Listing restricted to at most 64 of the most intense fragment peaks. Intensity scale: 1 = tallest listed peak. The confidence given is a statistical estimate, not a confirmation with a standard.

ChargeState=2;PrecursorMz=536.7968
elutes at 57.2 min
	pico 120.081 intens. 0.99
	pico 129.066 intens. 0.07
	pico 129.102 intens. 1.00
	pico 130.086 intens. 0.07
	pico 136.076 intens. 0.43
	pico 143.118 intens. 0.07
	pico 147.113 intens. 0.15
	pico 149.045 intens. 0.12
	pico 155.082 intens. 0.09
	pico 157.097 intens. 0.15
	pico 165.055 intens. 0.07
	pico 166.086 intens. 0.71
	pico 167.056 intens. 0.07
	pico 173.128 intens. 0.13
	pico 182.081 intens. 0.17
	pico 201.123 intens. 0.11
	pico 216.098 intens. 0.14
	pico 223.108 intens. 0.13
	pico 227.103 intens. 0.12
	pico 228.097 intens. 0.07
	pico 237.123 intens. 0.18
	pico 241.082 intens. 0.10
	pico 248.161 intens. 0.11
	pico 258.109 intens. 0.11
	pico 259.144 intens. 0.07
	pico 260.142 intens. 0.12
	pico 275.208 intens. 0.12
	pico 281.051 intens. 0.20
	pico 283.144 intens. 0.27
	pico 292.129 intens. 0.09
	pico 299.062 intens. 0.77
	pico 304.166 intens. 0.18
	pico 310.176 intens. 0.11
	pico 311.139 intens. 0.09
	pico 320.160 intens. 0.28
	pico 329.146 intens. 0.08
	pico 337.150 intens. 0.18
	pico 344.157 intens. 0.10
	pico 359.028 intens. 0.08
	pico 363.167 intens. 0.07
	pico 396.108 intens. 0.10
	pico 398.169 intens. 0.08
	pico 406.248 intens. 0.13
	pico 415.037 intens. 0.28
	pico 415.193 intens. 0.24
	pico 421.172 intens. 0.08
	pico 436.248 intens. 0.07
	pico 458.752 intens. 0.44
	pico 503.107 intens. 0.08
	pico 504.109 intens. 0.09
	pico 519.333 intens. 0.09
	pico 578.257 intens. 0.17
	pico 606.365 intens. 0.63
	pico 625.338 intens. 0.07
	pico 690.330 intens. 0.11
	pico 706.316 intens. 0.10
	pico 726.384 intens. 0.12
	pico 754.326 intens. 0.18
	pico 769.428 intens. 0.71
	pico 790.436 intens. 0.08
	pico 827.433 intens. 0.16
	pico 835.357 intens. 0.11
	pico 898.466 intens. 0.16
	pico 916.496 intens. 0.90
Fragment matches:
147.113	y1
275.208	y2
406.248	y3
519.333	y4
606.365	y5
769.428	y6
916.496	y7
458.752	y7^2
157.097	b2
304.166	b3
130.086	y1-17
129.102	a2
173.128	int SI-28
201.123	int SI
260.142	int MK
283.144	int FY-28
311.139	int FY
398.169	int FYS
120.081	immonium F
136.076	immonium Y
Rank 1: GVFYSIMKK [near certain]
Chemical formula: C51H81N11O12S
Intensity explained: 51%
Bond coverage: 7 of 8
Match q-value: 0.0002
Stretches of unproven order: G1-V2
Another precursor seems to contribute: SQQAYQEAF, charge 2, m/z 536.24; its peaks: y1 166.086, b2 216.098, y2 237.123, b3 344.157, b4 415.193, b5 578.257, b6 706.316, b7 835.357

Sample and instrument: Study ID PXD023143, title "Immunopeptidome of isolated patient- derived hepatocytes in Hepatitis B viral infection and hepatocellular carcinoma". Material from Homo sapiens was analysed. Sample details: extract: HLA-I bound peptides (immunoprecipitation). Prep note: protease digestion skipped. Peptides were fragmented with HCD and the spectra were recorded on Orbitrap Fusion Lumos.